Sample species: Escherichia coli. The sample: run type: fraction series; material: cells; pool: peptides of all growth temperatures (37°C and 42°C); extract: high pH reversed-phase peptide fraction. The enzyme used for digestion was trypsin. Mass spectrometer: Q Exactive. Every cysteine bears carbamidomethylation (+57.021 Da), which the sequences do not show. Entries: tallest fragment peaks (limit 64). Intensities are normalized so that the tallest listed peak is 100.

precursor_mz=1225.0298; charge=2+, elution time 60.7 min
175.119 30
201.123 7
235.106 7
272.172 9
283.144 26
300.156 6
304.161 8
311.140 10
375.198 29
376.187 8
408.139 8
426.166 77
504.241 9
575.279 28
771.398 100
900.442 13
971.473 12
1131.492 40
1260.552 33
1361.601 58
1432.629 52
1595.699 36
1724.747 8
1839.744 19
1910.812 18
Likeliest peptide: YFDIADEYATECAEPVAEAER (confident)
Modifications: only the fixed ones
Formula: C106H153N25O40S
Theoretical neutral mass: 2448.0427 Da
Explained intensity: 89%
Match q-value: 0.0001
Protein: Uncharacterized protein YmjA (ymjA, P0ACV8)
Position in protein: 9-29
Species: Escherichia coli
Neutral mass: 2448.045 Da
Order not shown by the fragments: Y1-F2, A5-D6, E11-C12, P15-V16
Interpreted peaks:
y1 +R	175.119
y2 +E	304.161
y3 +A	375.198
y4 +E	504.241
y5 +A	575.279
y7 +PV	771.398
y8 +E	900.442
y9 +A	971.473
y11 +EC	1260.552
y12 +T	1361.601
y13 +A	1432.629
y14 +Y	1595.699
y15 +E	1724.747
y17 +AD	1910.812
b2 +YF	311.140
b3 +D	426.166
a2	283.144
int. YA	235.106
int. DIA	300.156
int. FDI	376.187
int. DEY	408.139